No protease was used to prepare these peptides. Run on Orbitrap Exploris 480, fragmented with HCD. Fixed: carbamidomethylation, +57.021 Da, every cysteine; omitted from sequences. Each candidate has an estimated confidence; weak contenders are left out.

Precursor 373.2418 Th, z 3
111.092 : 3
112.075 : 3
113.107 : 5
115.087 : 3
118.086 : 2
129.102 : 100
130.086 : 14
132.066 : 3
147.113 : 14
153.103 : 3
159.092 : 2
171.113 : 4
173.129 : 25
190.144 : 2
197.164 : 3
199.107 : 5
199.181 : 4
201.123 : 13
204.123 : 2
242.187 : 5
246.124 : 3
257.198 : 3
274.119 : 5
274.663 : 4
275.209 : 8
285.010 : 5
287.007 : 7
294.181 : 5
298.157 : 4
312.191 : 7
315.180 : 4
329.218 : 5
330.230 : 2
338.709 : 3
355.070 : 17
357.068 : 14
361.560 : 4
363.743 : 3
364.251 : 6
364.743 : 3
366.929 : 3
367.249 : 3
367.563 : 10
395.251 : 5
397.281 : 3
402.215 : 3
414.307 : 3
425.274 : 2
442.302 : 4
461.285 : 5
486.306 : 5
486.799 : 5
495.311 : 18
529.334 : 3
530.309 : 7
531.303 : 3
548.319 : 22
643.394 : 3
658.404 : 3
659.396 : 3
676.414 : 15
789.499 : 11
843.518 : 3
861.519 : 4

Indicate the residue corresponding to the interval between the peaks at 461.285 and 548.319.
They sit 87.034 apart, and that matches serine (S) (residue mass 87.032).

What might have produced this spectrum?
KSLIKSWKK - confident

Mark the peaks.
[(129.10, "y1-18"), (130.09, "y1-17"), (147.11, "y1"), (159.09, "immonium W"), (199.11, "b2-17"), (257.20, "y2-18"), (274.66, "y4^2+"), (275.21, "y2"), (312.19, "b3-17"), (329.22, "b3"), (338.71, "y5^2+"), (367.56, "precursor-17^3+"), (395.25, "y6^2+"), (402.22, "internal-KSW"), (414.31, "a4"), (425.27, "b4-17"), (442.30, "b4"), (461.29, "y3"), (486.31, "b8^2+"), (486.80, "y8-17^2+"), (495.31, "y8^2+"), (530.31, "y4-18"), (548.32, "y4"), (658.40, "y5-18"), (676.41, "y5"), (789.50, "y6")]

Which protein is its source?
Transcription elongation factor A protein 1 (TCEA1, P23193), residues 67 to 75; it is shared, with other genes numbering 1.

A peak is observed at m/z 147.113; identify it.
At m/z 147.113: y1, corresponding to the last residue (K), charge 1+.